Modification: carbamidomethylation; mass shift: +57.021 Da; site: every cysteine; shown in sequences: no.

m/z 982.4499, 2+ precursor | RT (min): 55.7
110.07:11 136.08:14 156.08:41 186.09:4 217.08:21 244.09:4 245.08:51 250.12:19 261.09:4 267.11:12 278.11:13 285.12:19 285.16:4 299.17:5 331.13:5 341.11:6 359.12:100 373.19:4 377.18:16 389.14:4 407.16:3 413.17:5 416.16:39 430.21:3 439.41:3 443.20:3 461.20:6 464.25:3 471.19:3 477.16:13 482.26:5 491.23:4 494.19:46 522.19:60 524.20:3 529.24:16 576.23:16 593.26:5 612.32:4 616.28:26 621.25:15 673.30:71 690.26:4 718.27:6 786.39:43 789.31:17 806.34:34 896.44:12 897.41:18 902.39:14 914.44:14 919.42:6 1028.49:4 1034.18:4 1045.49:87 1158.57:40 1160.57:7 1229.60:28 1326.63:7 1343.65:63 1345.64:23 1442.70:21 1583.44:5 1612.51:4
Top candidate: DENYVNAIMQLGSIMEH
Est. probability: 0.99
Mods: none
Formula: C83H130N22O29S2
Mass error: +1.9 ppm
Protein's organism: Homo sapiens
Annotated peaks:
110.07 11 imm(H)
136.08 14 imm(Y)
156.08 41 y1
186.09 4 int(NA)
217.08 21 a2
244.09 4 int(EN)
245.08 51 b2
250.12 19 int(NY-CO)
261.09 4 int(ME)
267.11 12 y2-H2O
278.11 13 int(NY)
285.12 19 y2
285.16 4 int(VNA)
299.17 5 int(NAI)
331.13 5 a3
341.11 6 b3-H2O
359.12 100 b3
373.19 4 int(IMQ)
377.18 16 int(NYV)
389.14 4 int(ENY-H2O)
407.16 3 int(ENY)
413.17 5 ?
416.16 39 y3
430.21 3 int(NAIM)
439.41 3 ?
443.20 3 ?
461.20 6 ?
464.25 3 ?
471.19 3 ?
477.16 13 ?
482.26 5 ?
491.23 4 int(NYVN)
494.19 46 a4
522.19 60 b4
524.20 3 ?
529.24 16 y4
576.23 16 ?
593.26 5 a5
612.32 4 ?
616.28 26 y5
621.25 15 b5
673.30 71 y6
690.26 4 ?
718.27 6 b6-NH3
786.39 43 y7
789.31 17 b7-NH3
806.34 34 b7
896.44 12 y8-H2O
897.41 18 y8-NH3
902.39 14 b8-NH3
914.44 14 y8
919.42 6 b8
1028.49 4 ?
1034.18 4 ?
1045.49 87 y9
1158.57 40 y10
1160.57 7 ?
1229.60 28 y11
1326.63 7 y12-NH3
1343.65 63 y12
1345.64 23 ?
1442.70 21 y13
1583.44 5 ?
1612.51 4 ?

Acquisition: Organism of origin: Homo sapiens. Tandem mass spectra were obtained by HCD.